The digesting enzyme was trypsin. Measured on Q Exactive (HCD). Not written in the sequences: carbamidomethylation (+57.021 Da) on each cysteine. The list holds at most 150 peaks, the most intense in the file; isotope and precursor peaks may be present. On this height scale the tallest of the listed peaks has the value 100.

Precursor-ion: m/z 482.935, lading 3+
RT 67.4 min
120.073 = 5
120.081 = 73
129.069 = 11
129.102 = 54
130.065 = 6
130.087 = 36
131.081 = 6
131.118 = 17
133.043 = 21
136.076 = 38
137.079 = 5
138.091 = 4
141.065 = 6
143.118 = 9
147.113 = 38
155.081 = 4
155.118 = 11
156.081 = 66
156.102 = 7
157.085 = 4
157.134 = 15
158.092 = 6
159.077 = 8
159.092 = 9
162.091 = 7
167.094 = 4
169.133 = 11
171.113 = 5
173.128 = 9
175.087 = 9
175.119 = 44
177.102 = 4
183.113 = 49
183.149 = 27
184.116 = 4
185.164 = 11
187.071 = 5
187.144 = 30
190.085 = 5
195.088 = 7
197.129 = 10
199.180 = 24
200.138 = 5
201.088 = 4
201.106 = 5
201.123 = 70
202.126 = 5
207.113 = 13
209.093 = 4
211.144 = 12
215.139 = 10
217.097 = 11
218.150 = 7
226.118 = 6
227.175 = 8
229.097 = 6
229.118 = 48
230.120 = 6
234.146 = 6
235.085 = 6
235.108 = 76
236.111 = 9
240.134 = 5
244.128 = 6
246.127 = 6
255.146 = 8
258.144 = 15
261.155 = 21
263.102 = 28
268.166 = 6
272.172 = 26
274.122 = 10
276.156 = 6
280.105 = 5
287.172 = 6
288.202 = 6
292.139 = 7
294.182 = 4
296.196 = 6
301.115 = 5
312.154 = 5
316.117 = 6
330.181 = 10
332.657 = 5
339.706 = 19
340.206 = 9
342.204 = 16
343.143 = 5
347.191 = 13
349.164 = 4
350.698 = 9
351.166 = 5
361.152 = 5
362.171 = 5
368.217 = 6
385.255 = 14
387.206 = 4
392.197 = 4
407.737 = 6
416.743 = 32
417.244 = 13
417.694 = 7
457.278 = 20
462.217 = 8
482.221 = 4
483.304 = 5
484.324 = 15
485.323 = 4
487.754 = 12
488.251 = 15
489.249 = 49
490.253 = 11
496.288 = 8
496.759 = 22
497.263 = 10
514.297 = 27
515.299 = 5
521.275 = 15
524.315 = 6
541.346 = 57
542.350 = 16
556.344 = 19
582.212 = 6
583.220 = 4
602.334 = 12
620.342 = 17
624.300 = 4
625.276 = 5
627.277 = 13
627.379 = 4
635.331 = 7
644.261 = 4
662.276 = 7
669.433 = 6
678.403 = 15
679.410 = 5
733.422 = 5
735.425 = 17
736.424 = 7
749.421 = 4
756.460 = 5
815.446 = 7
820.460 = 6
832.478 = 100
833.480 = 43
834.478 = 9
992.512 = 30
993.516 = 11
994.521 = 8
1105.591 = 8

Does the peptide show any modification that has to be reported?
No.

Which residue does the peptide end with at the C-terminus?
Arginine (R)

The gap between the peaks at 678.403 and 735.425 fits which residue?
The peaks are 57.022 apart, matching glycine (G) with residue mass 57.021.

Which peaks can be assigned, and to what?
175.119 is y1, 288.202 is y2, 541.346 is y5, 678.403 is y6, 339.706 is y6 2+, 735.425 is y7, 368.217 is y7 2+, 832.478 is y8, 416.743 is y8 2+, 992.512 is y9, 496.759 is y9 2+, 1105.591 is y10, 229.118 is b2, 342.204 is b3, 158.092 is y1-NH3, 524.315 is y5-NH3, 815.446 is y8-NH3, 201.123 is a2, 292.139 is internal PGH, 349.164 is internal PGHG, 387.206 is internal IIC, 133.043 is immonium C(cam), 202.126 is a2 isotope, 230.120 is b2 isotope, 340.206 is y6 2+ isotope, 417.244 is y8 2+ isotope, 497.263 is y9 2+ isotope, 542.350 is y5 isotope, 679.410 is y6 isotope, 736.424 is y7 isotope, 833.480 is y8 isotope, 834.478 is y8 2nd isotope, 993.516 is y9 isotope, 994.521 is y9 2nd isotope

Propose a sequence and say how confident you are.
IDIICPGHGPVLR [99%]

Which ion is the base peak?
The ion y8 gives the peak at m/z 832.478; it corresponds to the last 8 residues (PGHGPVLR), charge 1+.

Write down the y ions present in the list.
y1, y2, y5, y6, y7, y8, y9 and y10.

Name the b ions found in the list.
b2 and b3.